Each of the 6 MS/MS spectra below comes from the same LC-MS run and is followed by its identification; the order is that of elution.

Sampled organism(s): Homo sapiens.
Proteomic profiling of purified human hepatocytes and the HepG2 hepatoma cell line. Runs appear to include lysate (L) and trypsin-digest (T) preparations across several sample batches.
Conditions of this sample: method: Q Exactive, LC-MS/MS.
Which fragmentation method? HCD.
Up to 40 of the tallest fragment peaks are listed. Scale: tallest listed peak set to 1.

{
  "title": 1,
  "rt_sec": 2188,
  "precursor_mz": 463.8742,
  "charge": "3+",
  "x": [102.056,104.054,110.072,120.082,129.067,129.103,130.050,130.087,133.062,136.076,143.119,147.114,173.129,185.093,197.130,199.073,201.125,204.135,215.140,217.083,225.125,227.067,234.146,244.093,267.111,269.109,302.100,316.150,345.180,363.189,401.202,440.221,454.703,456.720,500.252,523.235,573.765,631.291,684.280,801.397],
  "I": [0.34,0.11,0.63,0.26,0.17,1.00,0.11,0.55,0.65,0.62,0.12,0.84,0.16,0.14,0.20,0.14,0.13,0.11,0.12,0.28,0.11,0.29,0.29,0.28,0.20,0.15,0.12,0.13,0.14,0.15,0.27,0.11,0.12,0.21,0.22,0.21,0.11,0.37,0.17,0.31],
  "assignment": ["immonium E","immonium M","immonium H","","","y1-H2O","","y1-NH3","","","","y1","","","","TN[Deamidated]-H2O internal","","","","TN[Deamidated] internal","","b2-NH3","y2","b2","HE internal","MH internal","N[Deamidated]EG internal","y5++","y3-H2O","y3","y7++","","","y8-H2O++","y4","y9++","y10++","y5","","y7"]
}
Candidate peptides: {"DQTN[Deamidated]EGIMHESK": "99%"}
Calculated mass: 1388.5878 Da
Matched intensity: 69%
Order taken from the database: D1-Q2, N4-E5, G6-I7

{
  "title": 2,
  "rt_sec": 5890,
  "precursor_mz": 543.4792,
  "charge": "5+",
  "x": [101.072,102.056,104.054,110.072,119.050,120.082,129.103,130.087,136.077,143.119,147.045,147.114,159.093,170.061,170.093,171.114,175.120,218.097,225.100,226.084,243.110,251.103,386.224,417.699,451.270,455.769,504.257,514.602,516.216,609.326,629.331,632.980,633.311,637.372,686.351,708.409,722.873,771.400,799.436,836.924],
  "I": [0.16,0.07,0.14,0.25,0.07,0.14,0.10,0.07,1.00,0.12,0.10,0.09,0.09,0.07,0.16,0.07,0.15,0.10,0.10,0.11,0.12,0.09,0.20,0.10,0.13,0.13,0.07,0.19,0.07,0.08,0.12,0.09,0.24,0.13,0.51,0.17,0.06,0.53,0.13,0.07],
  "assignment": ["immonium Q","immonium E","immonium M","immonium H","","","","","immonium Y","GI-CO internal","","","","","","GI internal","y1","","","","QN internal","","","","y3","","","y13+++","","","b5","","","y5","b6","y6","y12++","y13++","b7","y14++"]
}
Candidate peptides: {"TERIEGIQNMPNVRDHDASVYLR": "90%"}
Calculated mass: 2712.3402 Da
Matched intensity: 64%
Order taken from the database: T1-E5, Q8-N9, N12-D17, S19-V20, Y21-L22

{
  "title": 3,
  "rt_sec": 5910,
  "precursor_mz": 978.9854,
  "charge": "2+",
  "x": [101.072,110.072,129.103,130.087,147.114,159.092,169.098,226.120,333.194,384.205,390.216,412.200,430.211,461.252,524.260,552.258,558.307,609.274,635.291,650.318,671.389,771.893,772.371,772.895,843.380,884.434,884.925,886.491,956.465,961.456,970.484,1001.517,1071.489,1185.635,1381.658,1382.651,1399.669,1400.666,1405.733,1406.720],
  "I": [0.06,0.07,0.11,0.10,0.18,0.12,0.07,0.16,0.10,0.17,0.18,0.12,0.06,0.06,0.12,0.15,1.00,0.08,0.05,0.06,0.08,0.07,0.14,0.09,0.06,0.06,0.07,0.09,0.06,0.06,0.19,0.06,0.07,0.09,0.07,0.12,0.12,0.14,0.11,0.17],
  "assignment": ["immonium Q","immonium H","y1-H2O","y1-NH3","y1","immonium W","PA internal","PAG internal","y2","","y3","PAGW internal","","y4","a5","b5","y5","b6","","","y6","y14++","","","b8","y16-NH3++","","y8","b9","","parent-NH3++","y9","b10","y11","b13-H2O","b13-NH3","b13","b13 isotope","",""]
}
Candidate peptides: {"TAQNHGYALDNTLPAGWK": "99%"}
Calculated mass: 1955.9490 Da
Matched intensity: 80%
Order taken from the database: T1-N4, N11-T12

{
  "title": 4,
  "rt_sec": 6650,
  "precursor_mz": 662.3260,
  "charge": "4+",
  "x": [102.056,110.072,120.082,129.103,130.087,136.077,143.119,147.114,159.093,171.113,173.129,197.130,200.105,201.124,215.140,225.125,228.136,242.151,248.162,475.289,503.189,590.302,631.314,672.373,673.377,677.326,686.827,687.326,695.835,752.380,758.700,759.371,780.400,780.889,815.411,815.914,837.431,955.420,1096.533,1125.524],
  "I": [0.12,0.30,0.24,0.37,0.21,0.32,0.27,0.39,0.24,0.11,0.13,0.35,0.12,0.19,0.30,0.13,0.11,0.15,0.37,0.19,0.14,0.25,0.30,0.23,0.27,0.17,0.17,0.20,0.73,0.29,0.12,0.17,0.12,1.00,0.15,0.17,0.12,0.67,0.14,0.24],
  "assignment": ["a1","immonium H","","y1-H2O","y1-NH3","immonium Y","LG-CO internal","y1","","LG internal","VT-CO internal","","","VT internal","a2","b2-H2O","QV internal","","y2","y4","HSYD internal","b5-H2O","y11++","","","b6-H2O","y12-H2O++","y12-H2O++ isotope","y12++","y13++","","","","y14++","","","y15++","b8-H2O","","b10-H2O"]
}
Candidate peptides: {"ELDLHSYDLGIENRDATNDQVTK": "90%"}
Calculated mass: 2645.2569 Da
Matched intensity: 76%
Order taken from the database: E1-D8, N13-D19, Q20-V21

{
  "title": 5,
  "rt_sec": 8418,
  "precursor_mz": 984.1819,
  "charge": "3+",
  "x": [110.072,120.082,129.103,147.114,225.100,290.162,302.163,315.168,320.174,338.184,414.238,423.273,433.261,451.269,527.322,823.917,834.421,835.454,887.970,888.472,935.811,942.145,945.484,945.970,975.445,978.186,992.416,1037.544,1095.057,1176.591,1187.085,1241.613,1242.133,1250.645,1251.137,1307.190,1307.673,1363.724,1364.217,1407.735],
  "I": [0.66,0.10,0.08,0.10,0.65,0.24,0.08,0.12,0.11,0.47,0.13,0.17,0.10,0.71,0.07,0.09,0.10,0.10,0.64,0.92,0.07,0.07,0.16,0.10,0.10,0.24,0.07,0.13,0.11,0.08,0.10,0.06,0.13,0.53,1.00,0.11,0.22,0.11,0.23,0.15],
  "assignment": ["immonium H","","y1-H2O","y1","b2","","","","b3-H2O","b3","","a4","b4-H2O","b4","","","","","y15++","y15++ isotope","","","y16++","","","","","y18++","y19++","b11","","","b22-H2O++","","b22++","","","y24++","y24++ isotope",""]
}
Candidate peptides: {"HSLLPVDDAIN[Deamidated]GLSEEQRQLRQTMAK": "90%"}
Calculated mass: 2949.4978 Da
Matched intensity: 70%
Order taken from the database: H1-S2, P5-D7, A9-I10, G12-Q22, T23-A25

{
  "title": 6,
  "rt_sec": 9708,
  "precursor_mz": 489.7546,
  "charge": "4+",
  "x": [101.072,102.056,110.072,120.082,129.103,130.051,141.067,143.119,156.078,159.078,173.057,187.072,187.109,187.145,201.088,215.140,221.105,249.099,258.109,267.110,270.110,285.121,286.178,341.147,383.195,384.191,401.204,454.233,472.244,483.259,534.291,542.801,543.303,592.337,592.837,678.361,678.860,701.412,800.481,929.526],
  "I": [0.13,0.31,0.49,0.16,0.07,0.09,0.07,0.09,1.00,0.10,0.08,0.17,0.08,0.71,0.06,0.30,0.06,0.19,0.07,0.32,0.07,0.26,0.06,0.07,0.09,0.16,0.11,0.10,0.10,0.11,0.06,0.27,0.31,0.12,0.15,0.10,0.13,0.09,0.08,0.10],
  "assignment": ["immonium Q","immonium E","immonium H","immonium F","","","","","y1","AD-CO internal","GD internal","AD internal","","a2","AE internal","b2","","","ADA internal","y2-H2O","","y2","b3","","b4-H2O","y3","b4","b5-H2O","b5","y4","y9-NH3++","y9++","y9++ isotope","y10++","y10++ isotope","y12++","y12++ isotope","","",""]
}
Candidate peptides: {"TLADAEGDVFRGLQVVEH": "99%"}
Calculated mass: 1954.9749 Da
Matched intensity: 85%
Order taken from the database: T1-L2, G7-D8, F10-Q14